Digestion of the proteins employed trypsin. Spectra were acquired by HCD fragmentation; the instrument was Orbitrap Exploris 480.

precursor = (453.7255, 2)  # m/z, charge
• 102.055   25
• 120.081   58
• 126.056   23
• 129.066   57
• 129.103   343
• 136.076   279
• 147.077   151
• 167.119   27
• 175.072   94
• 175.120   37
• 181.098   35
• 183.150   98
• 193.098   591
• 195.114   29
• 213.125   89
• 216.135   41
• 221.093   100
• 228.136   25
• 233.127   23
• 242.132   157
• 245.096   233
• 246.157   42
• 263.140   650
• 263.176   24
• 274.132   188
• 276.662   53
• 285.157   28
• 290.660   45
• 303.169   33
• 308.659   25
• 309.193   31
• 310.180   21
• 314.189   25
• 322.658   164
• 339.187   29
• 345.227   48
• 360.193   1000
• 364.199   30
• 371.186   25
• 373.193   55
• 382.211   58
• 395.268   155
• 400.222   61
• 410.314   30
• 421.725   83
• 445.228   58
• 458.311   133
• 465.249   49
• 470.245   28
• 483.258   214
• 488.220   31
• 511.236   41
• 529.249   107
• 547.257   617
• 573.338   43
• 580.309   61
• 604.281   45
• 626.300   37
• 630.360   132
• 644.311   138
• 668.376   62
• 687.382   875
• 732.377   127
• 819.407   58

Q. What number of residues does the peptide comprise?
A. Residues: 8.

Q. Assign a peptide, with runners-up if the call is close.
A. {"SSKPM[Oxidation]PPF": "99%"}

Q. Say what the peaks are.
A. 360.19 -> y3, 263.14 -> y2, 547.26 -> b5, 245.10 -> PM[Oxidation] internal, 483.26 -> b5-CH4SO, 274.13 -> b5++, 322.66 -> b6++, 147.08 -> a2, 644.31 -> b6, 732.38 -> y6, 529.25 -> b5-H2O, 175.07 -> b2, 421.73 -> parent-CH4SO++, 668.38 -> y6-CH4SO, 400.22 -> b4, 580.31 -> b6-CH4SO, 382.21 -> b4-H2O, 120.08 -> imm(F), 819.41 -> y7, 373.19 -> KPM[Oxidation] internal, 604.28 -> y5, 216.14 -> SK internal, 626.30 -> b6-H2O, 303.17 -> b3, 195.11 -> PP internal, 285.16 -> b3-H2O, 470.25 -> KPM[Oxidation]P internal, 167.12 -> PP-CO internal, 371.19 -> b7++

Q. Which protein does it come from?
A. Iron-containing alcohol dehydrogenase (GFC01_00315, A0A6N7IMC2, Desulfofundulus thermobenzoicus), residues 130 to 137.